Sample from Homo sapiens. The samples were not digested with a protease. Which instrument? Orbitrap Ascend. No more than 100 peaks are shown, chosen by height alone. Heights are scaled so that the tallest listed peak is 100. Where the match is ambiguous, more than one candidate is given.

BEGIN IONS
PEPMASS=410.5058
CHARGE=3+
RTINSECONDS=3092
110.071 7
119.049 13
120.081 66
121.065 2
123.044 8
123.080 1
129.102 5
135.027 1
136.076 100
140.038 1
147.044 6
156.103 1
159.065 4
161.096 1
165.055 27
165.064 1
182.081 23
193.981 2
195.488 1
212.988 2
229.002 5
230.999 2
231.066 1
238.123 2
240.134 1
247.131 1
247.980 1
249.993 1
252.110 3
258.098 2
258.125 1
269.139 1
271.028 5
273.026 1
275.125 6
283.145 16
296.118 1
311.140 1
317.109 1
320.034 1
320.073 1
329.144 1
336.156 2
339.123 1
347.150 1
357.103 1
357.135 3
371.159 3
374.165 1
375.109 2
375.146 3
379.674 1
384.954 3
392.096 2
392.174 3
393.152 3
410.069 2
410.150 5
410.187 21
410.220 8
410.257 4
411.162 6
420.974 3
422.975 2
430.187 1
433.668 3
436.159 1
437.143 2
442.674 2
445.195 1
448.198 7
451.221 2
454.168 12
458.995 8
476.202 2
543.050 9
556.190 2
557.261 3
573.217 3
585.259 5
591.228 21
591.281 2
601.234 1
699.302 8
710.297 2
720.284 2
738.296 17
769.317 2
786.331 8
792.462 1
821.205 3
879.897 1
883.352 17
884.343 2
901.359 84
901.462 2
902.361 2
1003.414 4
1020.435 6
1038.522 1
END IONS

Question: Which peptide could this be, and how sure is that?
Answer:
1. YFHHNSDFY (prob. 0.99)

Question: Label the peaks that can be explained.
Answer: Imm-H 110.07 | Imm-F 120.08 | Imm-Y 136.08 | y1+ 182.08 | internal HH-CO 247.13 | internal HN 252.11 | internal HH 275.13 | a2+ 283.15 | b2+ 311.14 | internal NSD 317.11 | b3-H2O+ 430.19 | b7-NH3++ 442.67 | b3+ 448.20 | internal HNSD 454.17 | internal HHNS 476.20 | a4+ 557.26 | b4+ 585.26 | b5+ 699.30 | b6+ 786.33 | b7-H2O+ 883.35 | b7-NH3+ 884.34 | b7+ 901.36 | b7+ iso1 902.36

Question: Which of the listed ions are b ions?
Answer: b2, b3, b4, b5, b6 and b7.

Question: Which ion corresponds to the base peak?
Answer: m/z 136.076 is due to Imm-Y, that is, the immonium ion of tyrosine.